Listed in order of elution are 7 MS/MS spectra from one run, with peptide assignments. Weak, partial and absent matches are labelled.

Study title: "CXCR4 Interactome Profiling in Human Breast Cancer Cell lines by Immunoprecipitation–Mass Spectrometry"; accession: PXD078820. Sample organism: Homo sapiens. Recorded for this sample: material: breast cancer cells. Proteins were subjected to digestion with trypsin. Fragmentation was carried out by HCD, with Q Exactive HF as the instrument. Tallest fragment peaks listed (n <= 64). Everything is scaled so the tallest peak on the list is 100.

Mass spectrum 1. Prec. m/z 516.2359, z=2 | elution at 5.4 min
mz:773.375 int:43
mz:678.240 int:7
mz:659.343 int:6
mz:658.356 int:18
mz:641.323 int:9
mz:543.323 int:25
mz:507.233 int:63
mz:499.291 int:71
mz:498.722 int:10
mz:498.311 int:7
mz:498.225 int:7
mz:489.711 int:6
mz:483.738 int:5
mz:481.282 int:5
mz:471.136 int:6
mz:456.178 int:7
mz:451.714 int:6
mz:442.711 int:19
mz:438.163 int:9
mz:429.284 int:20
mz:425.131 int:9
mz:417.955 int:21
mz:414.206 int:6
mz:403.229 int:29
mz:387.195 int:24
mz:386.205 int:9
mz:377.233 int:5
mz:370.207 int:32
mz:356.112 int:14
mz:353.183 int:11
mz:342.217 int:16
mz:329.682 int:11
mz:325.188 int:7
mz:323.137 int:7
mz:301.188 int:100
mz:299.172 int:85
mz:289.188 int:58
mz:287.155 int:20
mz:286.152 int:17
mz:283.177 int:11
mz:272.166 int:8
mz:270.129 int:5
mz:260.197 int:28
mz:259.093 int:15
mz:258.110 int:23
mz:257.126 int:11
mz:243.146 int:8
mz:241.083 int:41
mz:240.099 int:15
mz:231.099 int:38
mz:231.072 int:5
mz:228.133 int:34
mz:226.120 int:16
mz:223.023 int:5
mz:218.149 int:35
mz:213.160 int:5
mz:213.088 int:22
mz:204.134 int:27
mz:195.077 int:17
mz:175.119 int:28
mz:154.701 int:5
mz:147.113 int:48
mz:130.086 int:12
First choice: EEDN[+0.9840]NKPGK
Certainty: almost certain
Modified residues: deamidation on N4 | Formula: C41H66N12O19 | Organism: Staphylococcus aureus
What each peak is: 147.113 y1, 204.134 y2, 301.188 y3, 429.284 y4, 543.323 y5, 272.166 y5²⁺, 658.356 y6, 329.682 y6²⁺, 773.375 y7, 387.195 y7²⁺, 451.714 y8²⁺, 259.093 b2, 130.086 y1-NH3, 283.177 y3-H2O, 641.323 y6-NH3, 442.711 y8-H2O²⁺, 241.083 b2-H2O, 356.112 b3-H2O, 471.136 b4-H2O, 231.099 a2, 507.233 parent-H2O²⁺, 243.146 internal-NK

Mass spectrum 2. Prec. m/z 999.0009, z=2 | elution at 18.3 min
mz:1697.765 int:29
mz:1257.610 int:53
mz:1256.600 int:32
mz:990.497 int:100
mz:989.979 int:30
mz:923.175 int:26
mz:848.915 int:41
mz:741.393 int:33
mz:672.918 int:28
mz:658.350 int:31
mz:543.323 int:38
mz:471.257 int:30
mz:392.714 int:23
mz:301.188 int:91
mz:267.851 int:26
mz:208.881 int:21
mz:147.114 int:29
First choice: KLNDAQAPKEEDN[+0.9840]NKPGK
Certainty: more likely than not
Other contenders: KLNDAQAPKEEDNN[+0.9840]KPGK - less likely
Organism: Staphylococcus aureus
What each peak is for the first candidate: 147.114 y1, 301.188 y3, 543.323 y5, 658.350 y6, 1256.600 y11, 471.257 b4, 741.393 b7, 848.915 b15²⁺, 989.979 parent-H2O²⁺, 990.497 parent-NH3²⁺

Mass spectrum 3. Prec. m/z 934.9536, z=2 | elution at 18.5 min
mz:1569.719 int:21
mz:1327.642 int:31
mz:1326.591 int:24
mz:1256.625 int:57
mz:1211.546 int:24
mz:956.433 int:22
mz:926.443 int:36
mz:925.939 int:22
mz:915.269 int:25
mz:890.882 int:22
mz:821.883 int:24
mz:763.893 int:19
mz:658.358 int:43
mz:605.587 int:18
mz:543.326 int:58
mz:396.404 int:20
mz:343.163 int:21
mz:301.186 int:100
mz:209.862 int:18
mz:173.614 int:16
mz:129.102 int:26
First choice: LNDAQAPKEEDN[+0.9840]NKPGK
Certainty: highly likely
Modified residues: deamidation on N12 | Formula: C77H125N23O31 | Organism: Staphylococcus aureus
What each peak is: 301.186 y3, 543.326 y5, 658.358 y6, 1256.625 y11, 1327.642 y12, 343.163 b3, 1211.546 b11, 1326.591 b12, 129.102 y1-H2O, 925.939 parent-H2O²⁺, 926.443 parent-NH3²⁺

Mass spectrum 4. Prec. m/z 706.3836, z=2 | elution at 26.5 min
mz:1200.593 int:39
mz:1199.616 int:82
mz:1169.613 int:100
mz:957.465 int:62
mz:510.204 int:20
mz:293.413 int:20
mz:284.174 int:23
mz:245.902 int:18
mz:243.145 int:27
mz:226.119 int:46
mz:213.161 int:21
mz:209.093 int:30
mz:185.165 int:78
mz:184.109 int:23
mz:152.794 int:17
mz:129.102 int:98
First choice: KLASLPEPRDER picked at isotope +1
Certainty: about even
What each peak is: 1169.613 y10

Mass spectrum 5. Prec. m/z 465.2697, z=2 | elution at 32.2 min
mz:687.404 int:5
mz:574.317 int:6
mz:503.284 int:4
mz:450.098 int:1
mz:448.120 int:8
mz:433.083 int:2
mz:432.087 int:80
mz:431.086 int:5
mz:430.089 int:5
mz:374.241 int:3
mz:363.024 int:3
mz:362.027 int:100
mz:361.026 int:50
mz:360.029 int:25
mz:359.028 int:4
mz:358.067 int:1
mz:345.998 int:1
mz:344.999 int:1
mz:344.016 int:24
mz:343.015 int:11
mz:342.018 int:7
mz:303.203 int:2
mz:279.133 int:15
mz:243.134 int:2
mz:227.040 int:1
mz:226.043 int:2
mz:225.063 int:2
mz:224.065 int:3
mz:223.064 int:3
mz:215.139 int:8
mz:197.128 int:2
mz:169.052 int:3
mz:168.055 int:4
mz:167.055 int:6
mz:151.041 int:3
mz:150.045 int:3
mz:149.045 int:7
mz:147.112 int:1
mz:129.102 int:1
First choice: EILAEAK[+27.9949]K
Certainty: about even
What each peak is: 147.112 y1, 303.203 y2, 374.241 y3, 503.284 y4, 574.317 y5, 687.404 y6, 243.134 b2, 129.102 y1-H2O, 215.139 a2

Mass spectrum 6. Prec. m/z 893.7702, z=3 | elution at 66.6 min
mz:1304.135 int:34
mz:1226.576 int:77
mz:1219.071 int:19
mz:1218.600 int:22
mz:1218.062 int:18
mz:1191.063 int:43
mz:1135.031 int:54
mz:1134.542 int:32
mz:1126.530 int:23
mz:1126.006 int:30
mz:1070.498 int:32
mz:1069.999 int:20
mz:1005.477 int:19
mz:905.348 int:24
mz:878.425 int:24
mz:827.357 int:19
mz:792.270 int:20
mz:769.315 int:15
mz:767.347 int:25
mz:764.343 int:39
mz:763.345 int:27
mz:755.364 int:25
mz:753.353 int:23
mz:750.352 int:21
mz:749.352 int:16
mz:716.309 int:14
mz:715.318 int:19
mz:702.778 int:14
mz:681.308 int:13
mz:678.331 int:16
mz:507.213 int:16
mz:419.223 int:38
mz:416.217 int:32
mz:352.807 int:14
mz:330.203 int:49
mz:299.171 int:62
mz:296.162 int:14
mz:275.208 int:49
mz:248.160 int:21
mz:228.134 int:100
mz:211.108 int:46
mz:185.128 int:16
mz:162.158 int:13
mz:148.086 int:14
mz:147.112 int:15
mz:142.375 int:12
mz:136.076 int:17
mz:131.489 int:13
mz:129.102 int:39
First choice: VQALEEANNDLENKIQDW[+15.9949]YDKK
Certainty: less likely
What each peak is: 147.112 y1, 275.208 y2, 755.364 y5, 1005.477 y16²⁺, 1069.999 y17²⁺, 1191.063 y19²⁺, 1226.576 y20²⁺, 228.134 b2, 299.171 b3, 129.102 y1-H2O, 1126.006 y18-NH3²⁺, 1218.062 y20-NH3²⁺, 211.108 b2-NH3, 185.128 internal-AL, 136.076 Y immonium, 1070.498 y17²⁺+i

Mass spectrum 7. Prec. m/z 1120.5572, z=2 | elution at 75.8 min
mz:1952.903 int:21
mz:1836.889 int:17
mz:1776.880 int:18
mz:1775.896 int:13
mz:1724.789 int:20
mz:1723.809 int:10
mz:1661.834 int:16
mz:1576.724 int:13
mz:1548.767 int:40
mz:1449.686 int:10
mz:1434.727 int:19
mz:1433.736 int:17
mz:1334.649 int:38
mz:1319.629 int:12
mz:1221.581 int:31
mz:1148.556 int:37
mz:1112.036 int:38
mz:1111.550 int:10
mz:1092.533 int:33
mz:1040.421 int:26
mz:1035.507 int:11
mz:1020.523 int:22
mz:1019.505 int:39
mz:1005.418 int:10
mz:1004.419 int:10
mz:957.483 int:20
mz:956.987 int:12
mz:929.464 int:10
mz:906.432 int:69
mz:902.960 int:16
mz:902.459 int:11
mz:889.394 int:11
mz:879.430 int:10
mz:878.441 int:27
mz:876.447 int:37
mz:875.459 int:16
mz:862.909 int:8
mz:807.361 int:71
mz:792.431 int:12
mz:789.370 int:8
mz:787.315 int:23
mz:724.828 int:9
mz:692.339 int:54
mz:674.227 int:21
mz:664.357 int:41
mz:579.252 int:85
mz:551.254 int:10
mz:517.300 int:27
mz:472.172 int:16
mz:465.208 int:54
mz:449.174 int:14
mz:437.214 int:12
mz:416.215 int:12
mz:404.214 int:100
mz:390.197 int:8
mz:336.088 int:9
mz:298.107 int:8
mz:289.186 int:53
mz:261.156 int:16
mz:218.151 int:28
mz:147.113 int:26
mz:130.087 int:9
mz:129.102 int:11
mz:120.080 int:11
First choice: TGISH[+15.9949]GHTVYVVHDGFEGLAK
Certainty: less likely
Other contenders: TGISHGH[+15.9949]TVYVVHDGFEGLAK - less likely
What each peak is for the first candidate: 147.113 y1, 218.151 y2, 517.300 y5, 664.357 y6, 1334.649 y12, 1433.736 y13, 807.361 b8, 906.432 b9, 1576.724 b15, 1723.809 b16, 129.102 y1-H2O, 130.087 y1-NH3, 551.254 b6-H2O, 789.370 b8-H2O, 878.441 a9, 1111.550 parent-H2O²⁺, 1112.036 parent-NH3²⁺, 120.080 F immonium, 1434.727 y13+i